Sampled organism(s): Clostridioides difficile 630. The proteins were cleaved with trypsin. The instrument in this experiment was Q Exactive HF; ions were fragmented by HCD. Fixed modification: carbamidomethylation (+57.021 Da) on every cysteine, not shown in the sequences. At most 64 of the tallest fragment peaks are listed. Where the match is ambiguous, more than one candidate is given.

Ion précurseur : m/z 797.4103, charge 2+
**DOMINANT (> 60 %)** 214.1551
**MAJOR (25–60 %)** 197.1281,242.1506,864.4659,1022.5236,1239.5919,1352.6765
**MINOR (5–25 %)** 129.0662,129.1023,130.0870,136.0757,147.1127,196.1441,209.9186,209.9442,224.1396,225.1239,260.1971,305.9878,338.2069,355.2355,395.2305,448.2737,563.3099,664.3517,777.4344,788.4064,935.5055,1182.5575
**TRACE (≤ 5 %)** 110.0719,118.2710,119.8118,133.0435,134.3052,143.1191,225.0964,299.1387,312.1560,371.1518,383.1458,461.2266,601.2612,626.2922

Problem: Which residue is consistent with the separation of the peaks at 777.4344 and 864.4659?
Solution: Gap: 87.0315 | Match: serine (S) | Residue mass: 87.0320

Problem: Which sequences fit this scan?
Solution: QIIGCSASLTDSTIK 99%

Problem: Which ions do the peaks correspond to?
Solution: 129.1023 = y1-H2O, 130.0870 = y1-NH3, 133.0435 = C(cam) immonium, 147.1127 = y1, 214.1551 = a2, 224.1396 = b2-H2O, 225.1239 = b2-NH3, 242.1506 = b2, 260.1971 = y2, 338.2069 = b3-NH3, 355.2355 = b3, 395.2305 = b4-NH3, 448.2737 = y4, 563.3099 = y5, 664.3517 = y6, 777.4344 = y7, 788.4064 = prec-H2O(2+), 864.4659 = y8, 935.5055 = y9, 1022.5236 = y10, 1182.5575 = y11, 1239.5919 = y12, 1352.6765 = y13

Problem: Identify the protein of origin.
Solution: ATP-dependent RNA helicase (CD630_21060, Q188H5), residues 180 to 194.

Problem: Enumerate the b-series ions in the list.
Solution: b2 and b3.

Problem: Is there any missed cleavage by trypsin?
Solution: There are none.

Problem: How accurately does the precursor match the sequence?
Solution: Computed m/z 797.4113, giving -1.2 ppm error.